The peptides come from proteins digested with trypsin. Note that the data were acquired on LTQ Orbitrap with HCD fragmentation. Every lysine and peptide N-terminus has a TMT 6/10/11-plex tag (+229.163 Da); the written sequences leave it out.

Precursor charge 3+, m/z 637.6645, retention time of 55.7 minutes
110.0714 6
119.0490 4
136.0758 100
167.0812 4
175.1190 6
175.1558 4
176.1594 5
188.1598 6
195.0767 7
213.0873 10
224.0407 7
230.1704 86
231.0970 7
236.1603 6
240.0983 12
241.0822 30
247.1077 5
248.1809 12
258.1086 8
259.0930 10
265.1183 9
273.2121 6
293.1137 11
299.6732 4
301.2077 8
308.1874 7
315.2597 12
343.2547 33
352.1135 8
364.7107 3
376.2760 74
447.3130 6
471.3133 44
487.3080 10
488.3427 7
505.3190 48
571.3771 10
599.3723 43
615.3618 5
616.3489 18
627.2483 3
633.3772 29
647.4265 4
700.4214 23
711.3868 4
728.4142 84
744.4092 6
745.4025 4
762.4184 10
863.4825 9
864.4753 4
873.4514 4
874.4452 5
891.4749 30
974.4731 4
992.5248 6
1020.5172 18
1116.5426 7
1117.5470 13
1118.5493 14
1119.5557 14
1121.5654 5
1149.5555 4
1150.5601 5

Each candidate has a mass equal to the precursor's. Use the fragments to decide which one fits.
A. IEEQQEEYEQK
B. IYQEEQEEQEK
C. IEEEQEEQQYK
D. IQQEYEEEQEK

The answer is D, IQQEYEEEQEK. Ion types: b and y; matched: 3 for A, 8 for B, 3 for C and 11 for D.

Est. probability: 0.99
Interpreted peaks:
m/z 136.0758: Y immonium
m/z 230.1704: intact tag
m/z 231.0970: int(EE-28)
m/z 240.0983: int(QE-18)
m/z 241.0822: int(EE-18)
m/z 258.1086: int(QE)
m/z 259.0930: int(EE)
m/z 265.1183: int(EY-28)
m/z 293.1137: int(EY)
m/z 308.1874: y3-18^2
m/z 315.2597: a1
m/z 343.2547: b1
m/z 376.2760: y1
m/z 471.3133: b2
m/z 487.3080: y2-18
m/z 505.3190: y2
m/z 571.3771: a3
m/z 599.3723: b3
m/z 615.3618: y3-18
m/z 616.3489: y3-17
m/z 633.3772: y3
m/z 700.4214: a4
m/z 711.3868: b4-17
m/z 728.4142: b4
m/z 744.4092: y4-18
m/z 762.4184: y4
m/z 863.4825: a5
m/z 874.4452: b5-17
m/z 891.4749: b5
m/z 992.5248: a6
m/z 1020.5172: b6
m/z 1121.5654: a7
m/z 1149.5555: b7
m/z 1150.5601: b7 13C